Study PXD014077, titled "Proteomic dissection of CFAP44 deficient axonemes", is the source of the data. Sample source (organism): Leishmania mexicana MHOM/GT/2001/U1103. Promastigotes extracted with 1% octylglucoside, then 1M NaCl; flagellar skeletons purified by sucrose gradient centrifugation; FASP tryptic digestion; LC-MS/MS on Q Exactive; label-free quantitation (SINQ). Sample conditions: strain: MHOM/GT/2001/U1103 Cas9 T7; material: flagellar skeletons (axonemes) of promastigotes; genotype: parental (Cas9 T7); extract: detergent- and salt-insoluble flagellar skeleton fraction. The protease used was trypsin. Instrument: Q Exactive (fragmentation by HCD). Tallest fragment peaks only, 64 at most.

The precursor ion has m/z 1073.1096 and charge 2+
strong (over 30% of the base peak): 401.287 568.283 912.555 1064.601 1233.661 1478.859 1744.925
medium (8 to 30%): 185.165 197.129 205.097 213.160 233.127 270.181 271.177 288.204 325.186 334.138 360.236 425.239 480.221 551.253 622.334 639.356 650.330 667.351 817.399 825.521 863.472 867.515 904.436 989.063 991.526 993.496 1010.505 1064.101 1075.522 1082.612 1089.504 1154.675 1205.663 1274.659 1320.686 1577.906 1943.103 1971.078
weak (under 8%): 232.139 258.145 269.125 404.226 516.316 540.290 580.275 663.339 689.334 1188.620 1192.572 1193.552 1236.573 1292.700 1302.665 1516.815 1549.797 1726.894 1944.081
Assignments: 185.17: internal VL-CO | 197.13: internal VP | 213.16: internal VL | 271.18: y2-NH3 | 288.20: y2 | 325.19: internal PVQ | 401.29: y3 | 425.24: internal PVLD | 516.32: y4 | 540.29: a6 | 551.25: b6-NH3 | 568.28: b6 | 639.36: a7 | 650.33: b7-NH3 | 667.35: b7 | 825.52: y7 | 863.47: b9 | 867.52: y15++ | 912.56: y8 | 989.06: y18++ | 991.53: b10 | 1064.10: parent-H2O++ | 1064.60: parent-NH3++ | 1154.68: y10 | 1205.66: a12 | 1233.66: b12 | 1292.70: a13 | 1302.67: b13-H2O | 1320.69: b13 | 1478.86: y13 | 1516.82: b15 | 1577.91: y14 | 1726.89: b17-H2O | 1744.93: b17 | 1943.10: a19 | 1971.08: b19
Interpretation: APGGERVPVQLESPVLDILR (99%)
PTMs: none | Elemental formula: C95H161N27O29 | Monoisotopic mass: 2144.1954 Da | Mass error: +4.3 ppm | Explained intensity: 73% | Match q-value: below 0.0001 | Measured neutral mass: 2144.205 Da | Stretches of unproven order: A1-P2, G3-E5, P8-V9, L11-E12, P14-V15